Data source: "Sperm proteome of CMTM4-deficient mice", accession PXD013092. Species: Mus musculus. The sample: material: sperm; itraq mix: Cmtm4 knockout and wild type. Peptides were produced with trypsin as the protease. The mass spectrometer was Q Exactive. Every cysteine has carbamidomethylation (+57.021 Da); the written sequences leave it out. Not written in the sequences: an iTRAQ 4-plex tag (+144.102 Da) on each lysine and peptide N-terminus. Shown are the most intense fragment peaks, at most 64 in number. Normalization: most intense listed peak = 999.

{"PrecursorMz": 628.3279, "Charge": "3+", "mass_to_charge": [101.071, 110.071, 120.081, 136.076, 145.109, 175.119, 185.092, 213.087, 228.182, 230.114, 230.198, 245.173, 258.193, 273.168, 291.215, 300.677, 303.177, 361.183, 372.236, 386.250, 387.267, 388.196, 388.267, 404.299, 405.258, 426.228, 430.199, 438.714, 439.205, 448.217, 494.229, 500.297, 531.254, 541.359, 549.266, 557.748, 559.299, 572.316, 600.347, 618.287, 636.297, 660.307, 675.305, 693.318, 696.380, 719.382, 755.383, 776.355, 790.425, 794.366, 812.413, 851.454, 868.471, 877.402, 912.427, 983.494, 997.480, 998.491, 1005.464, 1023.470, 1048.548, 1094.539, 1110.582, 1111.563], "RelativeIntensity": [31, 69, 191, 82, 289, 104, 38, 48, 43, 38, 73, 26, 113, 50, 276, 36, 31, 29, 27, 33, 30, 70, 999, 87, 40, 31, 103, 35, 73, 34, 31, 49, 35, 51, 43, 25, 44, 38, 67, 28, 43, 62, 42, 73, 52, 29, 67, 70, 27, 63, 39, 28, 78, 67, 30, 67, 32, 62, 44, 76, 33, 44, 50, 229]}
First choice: SESTSGTTQFIPDPK
P(correct): 99%
Close rivals: none
Modifications: only the fixed ones
Precursor error: +2.9 ppm
Cleavages seen: 10 of 14
Source protein: MICOS complex subunit Mic27 (Apool, Q78IK4)
Species: Mus musculus
Precursor neutral mass: 1881.962 Da
Order not fixed by the main ion series: S1-E2, T8-Q9, F10-I11, P12-D13
Matched peaks:
101.071	imm. Q
120.081	imm. F
145.109	intact tag
185.092	internal-PD-CO
213.087	internal-PD
230.114	internal-TQ
291.215	y1
300.677	y4 2+
361.183	b2
388.267	y2
448.217	b3
531.254	b4-H2O
549.266	b4
600.347	y4
618.287	b5-H2O
636.297	b5
675.305	b6-H2O
693.318	b6
776.355	b7-H2O
794.366	b7
877.402	b8-H2O
1005.464	b9-H2O
1023.470	b9